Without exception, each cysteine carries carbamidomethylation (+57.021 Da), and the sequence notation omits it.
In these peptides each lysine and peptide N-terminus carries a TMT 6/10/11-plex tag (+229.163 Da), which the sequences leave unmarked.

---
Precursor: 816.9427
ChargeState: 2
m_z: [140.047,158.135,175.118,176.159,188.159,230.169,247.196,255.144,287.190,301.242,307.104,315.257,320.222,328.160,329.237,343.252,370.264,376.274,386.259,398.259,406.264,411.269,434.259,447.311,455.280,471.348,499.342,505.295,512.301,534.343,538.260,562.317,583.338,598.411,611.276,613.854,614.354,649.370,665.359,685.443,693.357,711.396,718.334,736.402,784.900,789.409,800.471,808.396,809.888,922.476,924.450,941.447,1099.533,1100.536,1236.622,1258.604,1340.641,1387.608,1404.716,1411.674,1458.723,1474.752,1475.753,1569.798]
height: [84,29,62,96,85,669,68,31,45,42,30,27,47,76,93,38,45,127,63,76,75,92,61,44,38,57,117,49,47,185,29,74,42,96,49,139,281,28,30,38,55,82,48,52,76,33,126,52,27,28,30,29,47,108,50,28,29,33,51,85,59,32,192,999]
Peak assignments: 376.274 = y1 +K; 447.311 = y2 +A; 534.343 = y3 +S; 649.370 = y4 +D; 736.402 = y5 +S; 922.476 = y6 +W; 398.259 = b2 +PA; 455.280 = b3 +G; 512.301 = b4 +G; 583.338 = b5 +A; 711.396 = b6 +Q; 1099.533 = b9 +WSD; 370.264 = a2; 230.169 = cleaved tag
Putative peptide: PAGGAQWSDSAK - 0.90
Chemical formula: C66[13C]8H115N17[15N]2O22 | Calculated mass: 1631.8673 Da | Error: +2.2 ppm | Matched intensity: 26% | Protein: Tudor domain-containing protein (NEMVEDRAFT_v1g245679, A7SJJ0) | Location: 1382-1393 | Measured neutral mass: 1631.871 Da | Residues whose order the peaks leave open: P1-A2

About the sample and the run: The sample was sourced from Nematostella vectensis. Sample details: material: decellularized mesoglea (extracellular matrix). The proteins were cleaved with trypsin. Instrument of acquisition: Q Exactive.